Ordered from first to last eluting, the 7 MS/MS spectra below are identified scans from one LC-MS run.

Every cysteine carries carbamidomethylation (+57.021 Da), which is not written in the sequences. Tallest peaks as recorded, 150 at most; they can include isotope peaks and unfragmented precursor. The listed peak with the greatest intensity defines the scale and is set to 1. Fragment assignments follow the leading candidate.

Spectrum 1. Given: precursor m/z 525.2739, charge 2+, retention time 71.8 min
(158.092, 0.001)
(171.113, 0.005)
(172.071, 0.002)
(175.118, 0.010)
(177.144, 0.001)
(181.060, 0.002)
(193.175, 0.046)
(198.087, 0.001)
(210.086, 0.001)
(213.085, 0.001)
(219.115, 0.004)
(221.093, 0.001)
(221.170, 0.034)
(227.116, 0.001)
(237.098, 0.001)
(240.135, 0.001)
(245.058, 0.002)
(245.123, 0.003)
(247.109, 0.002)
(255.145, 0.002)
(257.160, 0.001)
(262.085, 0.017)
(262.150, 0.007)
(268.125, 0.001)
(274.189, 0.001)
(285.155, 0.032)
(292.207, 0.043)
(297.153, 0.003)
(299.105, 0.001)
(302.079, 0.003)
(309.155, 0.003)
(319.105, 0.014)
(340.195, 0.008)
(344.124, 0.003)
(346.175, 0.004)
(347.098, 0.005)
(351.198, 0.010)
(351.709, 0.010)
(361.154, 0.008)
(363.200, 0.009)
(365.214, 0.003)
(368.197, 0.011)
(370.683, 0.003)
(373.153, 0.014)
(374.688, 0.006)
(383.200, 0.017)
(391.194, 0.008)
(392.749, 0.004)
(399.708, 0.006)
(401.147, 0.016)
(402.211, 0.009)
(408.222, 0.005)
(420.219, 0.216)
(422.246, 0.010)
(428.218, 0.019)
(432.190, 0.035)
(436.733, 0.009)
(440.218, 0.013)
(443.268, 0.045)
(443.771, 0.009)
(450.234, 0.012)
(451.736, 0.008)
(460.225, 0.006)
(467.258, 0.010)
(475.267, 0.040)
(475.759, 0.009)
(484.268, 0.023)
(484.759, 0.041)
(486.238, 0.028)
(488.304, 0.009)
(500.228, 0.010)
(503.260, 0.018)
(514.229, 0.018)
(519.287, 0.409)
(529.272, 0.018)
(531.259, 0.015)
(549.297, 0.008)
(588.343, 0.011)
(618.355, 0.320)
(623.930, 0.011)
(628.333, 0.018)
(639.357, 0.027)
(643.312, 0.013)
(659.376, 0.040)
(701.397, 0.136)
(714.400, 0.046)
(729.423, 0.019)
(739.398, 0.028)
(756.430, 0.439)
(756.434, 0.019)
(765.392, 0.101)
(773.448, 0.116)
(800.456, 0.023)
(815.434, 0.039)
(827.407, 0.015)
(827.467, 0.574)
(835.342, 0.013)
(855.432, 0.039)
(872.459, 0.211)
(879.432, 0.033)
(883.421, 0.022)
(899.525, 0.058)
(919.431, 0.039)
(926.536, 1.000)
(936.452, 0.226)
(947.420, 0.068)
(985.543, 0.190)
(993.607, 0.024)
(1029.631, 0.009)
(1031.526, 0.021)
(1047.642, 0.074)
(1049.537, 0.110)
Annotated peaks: 158.092 y1-17; 171.113 b2; 175.118 y1; 245.123 y2-17; 257.160 a3; 262.150 y2; 268.125 b3-17; 285.155 b3; 319.105 int(GNM[Oxidation]); 346.175 y3-17; 351.198 y7-64^2+; 361.154 int(NM[Oxidation]V); 363.200 y3; 374.688 y7-17^2+; 383.200 y7^2+; 402.211 y4-18; 408.222 y8-64^2+; 420.219 y4; 432.190 b4; 440.218 y8^2+; 460.225 int(NM[Oxidation]VV); 467.258 b5-64; 503.260 a5; 514.229 b5-17; 519.287 y5; 531.259 b5; 618.355 y6; 701.397 y7-64; 765.392 y7; 815.434 y8-64; 872.459 y9-64; 879.432 y8; 919.431 y9-17; 936.452 y9; 1049.537 p
Best candidate: LGNM[Oxidation]VVGTSR 99%
Monoisotopic mass: 1048.5335 Da

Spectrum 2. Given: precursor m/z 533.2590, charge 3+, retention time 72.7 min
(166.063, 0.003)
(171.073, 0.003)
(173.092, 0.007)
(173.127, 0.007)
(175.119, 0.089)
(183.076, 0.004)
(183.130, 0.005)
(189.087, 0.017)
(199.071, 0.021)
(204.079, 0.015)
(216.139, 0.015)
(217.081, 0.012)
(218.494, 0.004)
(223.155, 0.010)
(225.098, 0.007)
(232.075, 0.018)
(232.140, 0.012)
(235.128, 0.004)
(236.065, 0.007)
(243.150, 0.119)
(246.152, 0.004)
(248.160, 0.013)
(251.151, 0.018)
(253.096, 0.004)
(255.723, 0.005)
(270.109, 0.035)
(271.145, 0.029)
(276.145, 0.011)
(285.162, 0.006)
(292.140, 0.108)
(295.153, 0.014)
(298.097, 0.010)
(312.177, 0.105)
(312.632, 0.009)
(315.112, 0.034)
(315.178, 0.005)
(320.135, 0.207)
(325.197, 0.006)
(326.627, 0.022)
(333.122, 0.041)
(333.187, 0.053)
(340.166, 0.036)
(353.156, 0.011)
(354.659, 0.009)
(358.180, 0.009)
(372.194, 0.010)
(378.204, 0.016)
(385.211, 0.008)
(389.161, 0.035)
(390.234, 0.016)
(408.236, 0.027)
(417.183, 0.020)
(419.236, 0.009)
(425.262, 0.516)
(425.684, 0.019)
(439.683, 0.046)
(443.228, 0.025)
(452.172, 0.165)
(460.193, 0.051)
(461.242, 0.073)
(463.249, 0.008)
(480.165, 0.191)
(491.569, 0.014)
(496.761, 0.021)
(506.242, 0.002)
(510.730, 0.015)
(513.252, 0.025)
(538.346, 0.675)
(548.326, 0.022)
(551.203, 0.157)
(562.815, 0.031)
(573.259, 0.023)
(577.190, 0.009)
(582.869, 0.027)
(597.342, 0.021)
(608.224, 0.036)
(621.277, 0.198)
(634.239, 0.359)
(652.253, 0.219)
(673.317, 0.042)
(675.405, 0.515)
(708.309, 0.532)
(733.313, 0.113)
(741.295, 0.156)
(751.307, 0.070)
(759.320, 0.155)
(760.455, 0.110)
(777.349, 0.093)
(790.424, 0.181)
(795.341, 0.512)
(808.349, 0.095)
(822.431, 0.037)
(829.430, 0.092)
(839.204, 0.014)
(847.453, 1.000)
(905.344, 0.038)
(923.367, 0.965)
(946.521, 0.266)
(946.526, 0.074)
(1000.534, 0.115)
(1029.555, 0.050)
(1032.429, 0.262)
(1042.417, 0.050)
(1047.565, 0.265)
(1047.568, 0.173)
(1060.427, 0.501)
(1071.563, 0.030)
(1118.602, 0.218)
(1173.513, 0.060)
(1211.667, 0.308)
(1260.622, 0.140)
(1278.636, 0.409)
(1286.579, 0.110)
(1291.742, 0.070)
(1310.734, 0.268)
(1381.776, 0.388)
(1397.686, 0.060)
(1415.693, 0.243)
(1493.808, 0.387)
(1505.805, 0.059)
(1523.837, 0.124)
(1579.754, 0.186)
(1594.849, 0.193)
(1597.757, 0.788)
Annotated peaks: 173.092 int(AT); 175.119 y1; 183.076 b2; 223.155 int(HL-28); 232.075 b4-17^2+; 251.151 int(HL); 292.140 a3; 295.153 y2-17; 298.097 int(HC); 312.177 y2; 315.112 int(CAT-18); 320.135 b3; 326.627 b6^2+; 333.122 int(CAT); 408.236 y3-17; 425.262 y3; 452.172 a4; 480.165 b4; 538.346 y4; 551.203 b5; 634.239 b6-18; 652.253 b6; 675.405 y5; 733.313 b7-18; 790.424 y6; 847.453 y7; 923.367 b9; 946.521 y8; 1029.555 y9-18; 1032.429 a10; 1042.417 b10-18; 1047.568 y9; 1060.427 b10; 1118.602 y10; 1173.513 b11; 1260.622 y11-18; 1278.636 y11; 1397.686 y12-18; 1415.693 y12; 1597.757 p
Best candidate: [Gln->pyro-Glu]-QAHCATVGDHLLHR 99%
Monoisotopic mass: 1596.7579 Da

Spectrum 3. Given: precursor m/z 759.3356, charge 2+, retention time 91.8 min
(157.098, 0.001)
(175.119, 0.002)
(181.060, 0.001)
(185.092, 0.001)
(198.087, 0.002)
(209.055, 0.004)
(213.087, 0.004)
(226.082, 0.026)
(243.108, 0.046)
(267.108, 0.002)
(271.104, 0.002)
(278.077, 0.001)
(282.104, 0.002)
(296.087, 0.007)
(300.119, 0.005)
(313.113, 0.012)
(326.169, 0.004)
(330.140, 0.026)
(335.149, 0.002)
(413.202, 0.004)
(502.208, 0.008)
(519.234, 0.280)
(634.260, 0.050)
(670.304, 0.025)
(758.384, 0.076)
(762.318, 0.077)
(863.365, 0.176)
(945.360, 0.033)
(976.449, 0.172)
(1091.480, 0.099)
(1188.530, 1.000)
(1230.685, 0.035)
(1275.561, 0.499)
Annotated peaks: 157.098 int(SP-28); 175.119 y1; 185.092 int(SP); 213.087 int(PD); 226.082 b2-17; 243.108 b2; 300.119 int(SPD); 313.113 b3-17; 326.169 int(PDL); 330.140 b3; 335.149 y2; 413.202 int(SPDL); 502.208 y4-17; 519.234 y4; 634.260 y5; 670.304 int(PDLTQD); 762.318 y6; 863.365 y7; 976.449 y8; 1091.480 y9; 1188.530 y10; 1275.561 y11
Best candidate: NQSPDLTQDPSCR 99%
Monoisotopic mass: 1516.6576 Da

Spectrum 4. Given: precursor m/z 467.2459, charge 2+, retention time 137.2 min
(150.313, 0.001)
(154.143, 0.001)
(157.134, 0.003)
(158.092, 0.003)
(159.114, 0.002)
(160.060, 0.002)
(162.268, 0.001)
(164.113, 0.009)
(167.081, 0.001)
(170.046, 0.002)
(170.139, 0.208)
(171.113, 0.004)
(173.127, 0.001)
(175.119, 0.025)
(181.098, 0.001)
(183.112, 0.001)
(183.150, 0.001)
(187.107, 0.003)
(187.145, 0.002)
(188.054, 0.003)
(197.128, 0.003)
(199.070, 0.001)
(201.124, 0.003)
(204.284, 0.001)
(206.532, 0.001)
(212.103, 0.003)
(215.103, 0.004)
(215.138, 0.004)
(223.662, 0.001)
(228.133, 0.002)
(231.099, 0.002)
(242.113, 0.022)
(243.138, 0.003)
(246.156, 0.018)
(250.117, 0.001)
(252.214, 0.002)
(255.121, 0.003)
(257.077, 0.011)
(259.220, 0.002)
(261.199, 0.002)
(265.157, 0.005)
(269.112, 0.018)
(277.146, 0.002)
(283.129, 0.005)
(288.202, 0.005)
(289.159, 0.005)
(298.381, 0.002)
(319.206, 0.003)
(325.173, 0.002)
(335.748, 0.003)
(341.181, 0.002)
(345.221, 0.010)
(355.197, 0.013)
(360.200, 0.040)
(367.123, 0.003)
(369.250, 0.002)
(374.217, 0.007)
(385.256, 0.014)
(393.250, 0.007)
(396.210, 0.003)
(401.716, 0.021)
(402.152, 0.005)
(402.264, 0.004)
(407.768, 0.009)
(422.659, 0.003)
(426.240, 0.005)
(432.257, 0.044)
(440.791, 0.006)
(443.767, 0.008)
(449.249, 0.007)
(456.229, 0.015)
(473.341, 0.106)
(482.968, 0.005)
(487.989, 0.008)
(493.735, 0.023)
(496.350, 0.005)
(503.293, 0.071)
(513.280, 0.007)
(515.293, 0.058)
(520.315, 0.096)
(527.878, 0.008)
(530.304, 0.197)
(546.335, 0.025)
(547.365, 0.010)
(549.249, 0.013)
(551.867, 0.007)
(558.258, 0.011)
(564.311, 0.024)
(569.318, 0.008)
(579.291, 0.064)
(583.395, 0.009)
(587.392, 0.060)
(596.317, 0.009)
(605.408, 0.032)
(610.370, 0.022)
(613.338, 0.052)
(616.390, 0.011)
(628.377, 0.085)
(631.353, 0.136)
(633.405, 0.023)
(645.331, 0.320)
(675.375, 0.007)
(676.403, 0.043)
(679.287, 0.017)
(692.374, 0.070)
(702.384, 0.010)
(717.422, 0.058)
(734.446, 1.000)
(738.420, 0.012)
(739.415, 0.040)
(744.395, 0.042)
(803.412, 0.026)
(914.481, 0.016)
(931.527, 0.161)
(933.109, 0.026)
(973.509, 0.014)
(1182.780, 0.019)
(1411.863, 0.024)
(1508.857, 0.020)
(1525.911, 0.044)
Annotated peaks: 158.092 y1-17; 175.119 y1; 242.113 b2; 246.156 y2; 345.221 y3; 355.197 b3; 401.716 y7-18^2+; 432.257 y4; 515.293 y5-64; 579.291 y5; 628.377 y6-64; 692.374 y6; 803.412 y7-17
Best candidate: [Acetyl]-AQLM[Oxidation]SVAR 90%
Monoisotopic mass: 932.4750 Da

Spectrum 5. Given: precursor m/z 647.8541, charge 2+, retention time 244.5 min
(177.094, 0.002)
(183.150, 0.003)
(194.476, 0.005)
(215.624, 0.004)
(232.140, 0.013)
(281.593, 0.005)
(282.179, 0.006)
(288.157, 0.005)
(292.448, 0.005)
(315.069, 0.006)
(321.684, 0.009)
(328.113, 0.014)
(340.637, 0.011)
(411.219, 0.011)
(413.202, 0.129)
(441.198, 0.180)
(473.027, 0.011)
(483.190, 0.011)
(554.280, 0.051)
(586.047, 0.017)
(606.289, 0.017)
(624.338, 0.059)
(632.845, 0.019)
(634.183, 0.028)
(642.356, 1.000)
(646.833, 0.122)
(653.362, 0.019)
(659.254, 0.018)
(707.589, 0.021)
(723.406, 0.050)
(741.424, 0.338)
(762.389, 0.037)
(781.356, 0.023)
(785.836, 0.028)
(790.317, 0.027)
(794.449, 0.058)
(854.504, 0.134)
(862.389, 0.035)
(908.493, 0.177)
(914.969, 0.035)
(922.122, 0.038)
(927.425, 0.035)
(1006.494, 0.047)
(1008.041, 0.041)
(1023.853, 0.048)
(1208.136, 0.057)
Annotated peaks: 232.140 y2; 282.179 int(PLA); 321.684 y6^2+; 328.113 b3; 413.202 a4; 441.198 b4; 554.280 b5; 642.356 y6; 741.424 y7; 854.504 y8
Best candidate: [Gln->pyro-Glu]-QTDLLVPLAEGR 90%
Monoisotopic mass: 1293.6929 Da

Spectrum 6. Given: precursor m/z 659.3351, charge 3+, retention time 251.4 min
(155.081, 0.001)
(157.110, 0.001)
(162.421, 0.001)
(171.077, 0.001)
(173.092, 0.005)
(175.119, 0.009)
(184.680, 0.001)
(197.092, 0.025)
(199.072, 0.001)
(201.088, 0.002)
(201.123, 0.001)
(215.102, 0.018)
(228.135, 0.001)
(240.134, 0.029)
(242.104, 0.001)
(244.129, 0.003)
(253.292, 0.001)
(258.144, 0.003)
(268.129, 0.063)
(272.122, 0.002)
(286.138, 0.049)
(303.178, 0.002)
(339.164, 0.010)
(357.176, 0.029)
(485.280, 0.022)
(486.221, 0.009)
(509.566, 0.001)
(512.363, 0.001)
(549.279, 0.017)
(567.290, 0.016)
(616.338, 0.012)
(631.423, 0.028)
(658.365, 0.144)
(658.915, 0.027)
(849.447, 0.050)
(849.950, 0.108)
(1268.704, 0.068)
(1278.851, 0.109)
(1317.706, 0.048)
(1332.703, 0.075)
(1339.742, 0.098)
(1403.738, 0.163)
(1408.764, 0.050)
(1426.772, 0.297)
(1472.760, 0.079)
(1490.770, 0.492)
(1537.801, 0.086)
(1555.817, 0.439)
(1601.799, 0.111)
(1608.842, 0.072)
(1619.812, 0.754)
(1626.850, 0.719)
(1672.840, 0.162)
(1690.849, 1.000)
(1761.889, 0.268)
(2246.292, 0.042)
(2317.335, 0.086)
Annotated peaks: 155.081 int(TA-18); 173.092 int(TA); 175.119 y1; 197.092 b2-18; 201.088 int(AE); 201.123 int(TV); 215.102 b2; 228.135 int(VQ); 244.129 int(TAA); 258.144 a3; 268.129 b3-18; 272.122 int(AAE); 286.138 b3; 303.178 y2; 339.164 b4-18; 357.176 b4; 485.280 y4-64; 486.221 b5; 549.279 y4; 1268.704 y11-64; 1332.703 y11; 1339.742 y12-64; 1403.738 y12; 1426.772 y13-64; 1472.760 y13-18; 1490.770 y13; 1555.817 y14-64; 1601.799 y14-18; 1619.812 y14; 1626.850 y15-64; 1672.840 y15-18; 1690.849 y15; 1761.889 y16
Best candidate: [Acetyl]-ATAAESATVQALRDVM[Oxidation]QR 90%
Monoisotopic mass: 1974.9793 Da

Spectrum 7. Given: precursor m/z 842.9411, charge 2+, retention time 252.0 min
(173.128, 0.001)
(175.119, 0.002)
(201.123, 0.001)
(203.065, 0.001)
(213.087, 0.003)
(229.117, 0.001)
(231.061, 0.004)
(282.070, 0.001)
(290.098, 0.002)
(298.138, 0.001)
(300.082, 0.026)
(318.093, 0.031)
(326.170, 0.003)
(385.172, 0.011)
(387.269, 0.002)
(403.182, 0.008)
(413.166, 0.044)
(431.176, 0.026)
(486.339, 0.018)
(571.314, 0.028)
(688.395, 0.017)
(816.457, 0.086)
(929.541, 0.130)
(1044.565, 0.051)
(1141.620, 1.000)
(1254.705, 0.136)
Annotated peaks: 173.128 int(SI-28); 175.119 y1; 201.123 int(SI); 203.065 a2; 213.087 int(PD); 229.117 int(DL); 231.061 b2; 290.098 a3; 300.082 b3-18; 318.093 b3; 326.170 int(LPD); 387.269 y3; 403.182 a4; 413.166 b4-18; 431.176 b4; 486.339 y4; 571.314 y11^2+; 688.395 y6; 816.457 y8; 929.541 y9; 1044.565 y10; 1141.620 y11; 1254.705 y12
Best candidate: DDSILPDLGASDVLVR 99%
Monoisotopic mass: 1683.8679 Da

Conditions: Organism: Physcomitrium patens. Protease used: trypsin. The instrument was LTQ Orbitrap Velos.